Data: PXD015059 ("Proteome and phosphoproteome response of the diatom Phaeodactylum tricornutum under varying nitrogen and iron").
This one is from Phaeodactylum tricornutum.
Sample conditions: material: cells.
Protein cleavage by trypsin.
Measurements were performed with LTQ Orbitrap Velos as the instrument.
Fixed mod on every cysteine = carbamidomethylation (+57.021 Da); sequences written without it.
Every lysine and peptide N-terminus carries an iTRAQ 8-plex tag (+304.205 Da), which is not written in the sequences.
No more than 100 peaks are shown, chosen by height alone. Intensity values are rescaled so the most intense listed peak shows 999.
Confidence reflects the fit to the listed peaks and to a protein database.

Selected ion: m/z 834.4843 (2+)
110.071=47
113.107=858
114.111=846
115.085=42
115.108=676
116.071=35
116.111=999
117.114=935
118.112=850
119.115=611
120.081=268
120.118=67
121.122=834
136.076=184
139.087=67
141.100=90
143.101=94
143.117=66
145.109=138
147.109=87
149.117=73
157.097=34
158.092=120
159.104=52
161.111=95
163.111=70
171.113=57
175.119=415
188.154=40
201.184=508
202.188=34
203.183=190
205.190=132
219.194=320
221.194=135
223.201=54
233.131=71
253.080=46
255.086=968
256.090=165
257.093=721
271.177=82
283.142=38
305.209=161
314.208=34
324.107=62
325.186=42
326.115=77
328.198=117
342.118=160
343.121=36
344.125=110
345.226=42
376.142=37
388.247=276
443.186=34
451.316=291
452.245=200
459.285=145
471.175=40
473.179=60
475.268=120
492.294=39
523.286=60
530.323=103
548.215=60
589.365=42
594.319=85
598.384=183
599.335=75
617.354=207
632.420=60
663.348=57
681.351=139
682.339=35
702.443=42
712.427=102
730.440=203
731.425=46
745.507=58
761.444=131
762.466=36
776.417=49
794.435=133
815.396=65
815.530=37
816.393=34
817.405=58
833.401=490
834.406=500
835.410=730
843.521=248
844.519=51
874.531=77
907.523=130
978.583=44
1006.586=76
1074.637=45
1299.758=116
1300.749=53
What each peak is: 113.107 reporter ion | 114.111 reporter ion | 115.108 reporter ion | 116.111 reporter ion | 117.114 reporter ion | 118.112 reporter ion | 119.115 reporter ion | 120.118 reporter ion | 121.122 reporter ion | 136.076 Imm-Y | 305.209 cleaved tag | 451.316 y1+ | 452.245 b1+ | 459.285 b2-CH4SO+ | 523.286 b2+ | 530.323 b3-CH4SO+ | 594.319 b3+ | 598.384 y2+ | 617.354 b4-CH4SO+ | 663.348 b4-H2O+ | 681.351 b4+ | 730.440 b5-CH4SO+ | 761.444 y3+ | 776.417 b5-H2O+ | 794.435 b5+ | 843.521 b6-CH4SO+ | 844.519 b6-CH4SO+ M+1 | 874.531 y4+ | 907.523 b6+ | 1006.586 b7-CH4SO+ | 1074.637 y6+
Candidate sequences: {"M(ox)AASLLYFK": "99%"}
Formula: C64[13C]14H126N16[15N]2O19S | Theoretical neutral mass: 1666.9578 Da | Mass error: -2.2 ppm | Explained intensity: 51% | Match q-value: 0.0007 | Source protein: Glutathione S-transferase (PTTT1_LOCUS6685, A0A8J9X3F9) | Residues: 339-347 | Neutral mass: 1666.954 Da | Order not fixed by the main ion series: none